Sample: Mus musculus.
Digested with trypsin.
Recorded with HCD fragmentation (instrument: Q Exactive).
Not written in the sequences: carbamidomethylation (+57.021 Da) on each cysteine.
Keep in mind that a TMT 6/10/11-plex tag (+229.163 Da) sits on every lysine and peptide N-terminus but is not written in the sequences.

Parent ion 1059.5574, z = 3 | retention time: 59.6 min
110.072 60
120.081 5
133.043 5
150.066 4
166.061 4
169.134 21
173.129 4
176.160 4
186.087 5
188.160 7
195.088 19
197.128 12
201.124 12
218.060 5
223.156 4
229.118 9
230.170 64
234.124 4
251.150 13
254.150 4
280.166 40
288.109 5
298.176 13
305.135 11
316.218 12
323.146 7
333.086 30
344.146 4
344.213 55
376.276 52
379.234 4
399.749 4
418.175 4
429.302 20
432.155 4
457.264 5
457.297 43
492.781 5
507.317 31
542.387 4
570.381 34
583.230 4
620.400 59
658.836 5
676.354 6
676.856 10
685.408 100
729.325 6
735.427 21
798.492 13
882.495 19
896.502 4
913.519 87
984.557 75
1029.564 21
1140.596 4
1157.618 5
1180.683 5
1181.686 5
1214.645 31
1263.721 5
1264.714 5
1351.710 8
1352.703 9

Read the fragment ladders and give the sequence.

The neutral mass calculated from the precursor m/z 1059.5574 and charge 3+ is 3175.650 Da.

With water plus a proton (19.018) as the starting point, the y ladder from the C-terminus reads:
y1 376.276: +357.258 = K(+229.16)
y2 507.317: +131.041 = M
y3 620.400: +113.083 = L/I
y4 735.427: +115.027 = D
y5 882.495: +147.068 = F
y6 1029.564: +147.069 = F
y7 1157.618: +128.054 = Q
y8 1214.645: +57.027 = G
y9 1351.710: +137.065 = H
From the last y ion to the intact peptide (MH+): 1824.95 = a stretch that the mass alone does not identify

b ladder as read from the N-terminus, with a proton (1.007) as the base:
b1 344.213: +343.206 = N with the terminal +229.16
b2 457.297: +113.084 = L/I
b3 570.381: +113.084 = L/I
b4 685.408: +115.027 = D
b5 798.492: +113.084 = L/I
b6 913.519: +115.027 = D
b7 984.557: +71.038 = A
b9 1180.683: +196.126 = tentatively P + V, order unknown

b 1180.683 plus y 1351.710 differs from the neutral mass plus two protons by 645.27 = a stretch that the mass alone does not identify

These steps get as far as NLLDLDA(196.126 Da)(645.27 Da)HGQFFDLMK, leaving the gaps open. I and L are not distinguished.

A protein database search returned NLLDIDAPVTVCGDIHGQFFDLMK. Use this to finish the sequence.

The gap of 196.126 is PV, calculated 196.121.
The gap of 645.27 is TVC(cam)GDI, calculated 645.279.
The whole peptide comes to 3175.645 Da, against 3175.650 measured.

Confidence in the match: 99%
Peak assignments:
b4 685.41
b6 913.52
b7 984.56
tag ion 230.17
imm(H) 110.07
y3 620.40
b1 344.21
y1 376.28
b2 457.30
int. PVT-H2O 280.17
b3 570.38
y2 507.32
y8 1214.65
int. CGD 333.09
y4 735.43
y6 1029.56
int. PV-CO 169.13
a2 429.30
y5 882.50
int. HG 195.09
b5 798.49
int. IH 251.15
int. PVT 298.18
int. PV 197.13
a1 316.22
int. VT 201.12
y9^2 isotope 676.86
int. LD 229.12
y9 isotope 1352.70
y9 1351.71
int. HGQ 323.15
y9^2 676.35
int. GQ 186.09
imm(C(cam)) 133.04
imm(F) 120.08
b9 isotope 1181.69
y7 1157.62
int. CG 218.06
b10-H2O isotope 1264.71
b10-H2O 1263.72
b9 1180.68
int. VCGD 432.16
int. DID 344.15
y7-NH3 1140.60
int. IH-CO 223.16
a3 542.39
int. TVCG 418.18
int. VT-CO 173.13